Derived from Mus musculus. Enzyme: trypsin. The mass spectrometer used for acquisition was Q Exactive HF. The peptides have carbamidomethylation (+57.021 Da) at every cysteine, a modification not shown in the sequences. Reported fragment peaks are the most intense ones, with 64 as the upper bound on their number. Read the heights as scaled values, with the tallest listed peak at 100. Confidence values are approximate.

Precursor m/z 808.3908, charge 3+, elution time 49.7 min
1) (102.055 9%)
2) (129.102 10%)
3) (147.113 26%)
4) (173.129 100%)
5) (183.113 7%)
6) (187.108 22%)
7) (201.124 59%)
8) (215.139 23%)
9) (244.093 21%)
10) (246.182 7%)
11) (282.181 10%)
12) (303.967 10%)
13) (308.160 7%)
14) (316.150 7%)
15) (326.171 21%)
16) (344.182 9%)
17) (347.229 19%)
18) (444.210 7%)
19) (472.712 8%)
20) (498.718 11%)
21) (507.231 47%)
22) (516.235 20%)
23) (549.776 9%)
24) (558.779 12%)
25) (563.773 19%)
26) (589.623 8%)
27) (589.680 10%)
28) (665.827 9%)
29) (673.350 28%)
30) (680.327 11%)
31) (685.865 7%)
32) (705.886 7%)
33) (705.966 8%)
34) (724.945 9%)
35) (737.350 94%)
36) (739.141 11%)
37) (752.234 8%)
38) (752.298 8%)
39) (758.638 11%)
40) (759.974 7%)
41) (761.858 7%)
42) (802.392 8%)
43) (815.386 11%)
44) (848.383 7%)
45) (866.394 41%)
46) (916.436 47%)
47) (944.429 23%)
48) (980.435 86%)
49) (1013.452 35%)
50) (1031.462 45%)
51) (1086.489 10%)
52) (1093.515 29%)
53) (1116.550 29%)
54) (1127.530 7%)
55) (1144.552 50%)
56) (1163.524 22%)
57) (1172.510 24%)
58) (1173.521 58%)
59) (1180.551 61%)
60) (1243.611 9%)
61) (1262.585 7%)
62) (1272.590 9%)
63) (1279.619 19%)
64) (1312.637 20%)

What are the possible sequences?
SLDKENQESLVSLNEGGM[Oxidation]ETVK - 0.99

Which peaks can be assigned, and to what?
173.129	a2
737.350	y7
980.435	y9
1180.551	y11
201.124	b2
1144.552	b10
916.436	a8
507.231	b9-H2O(2+)
1031.462	b9
866.394	y8
1013.452	b9-H2O
1093.515	y10
1116.550	a10
673.350	y7-CH4SO
147.113	y1
944.429	b8
1163.524	y11-NH3
187.108	VS internal
244.093	EN internal
516.235	b9(2+)
1312.637	b12-H2O
347.229	y3
1279.619	y12
563.773	b10-H2O(2+)
815.386	b7
680.327	y6
129.102	y1-H2O
1243.611	b11
102.055	Imm-E
665.827	b12(2+)
802.392	precursor-H2O(3+)
444.210	SLNE internal
848.383	y8-H2O
1127.530	b10-NH3
1262.585	y12-NH3
183.113	b2-H2O
316.150	b3
246.182	y2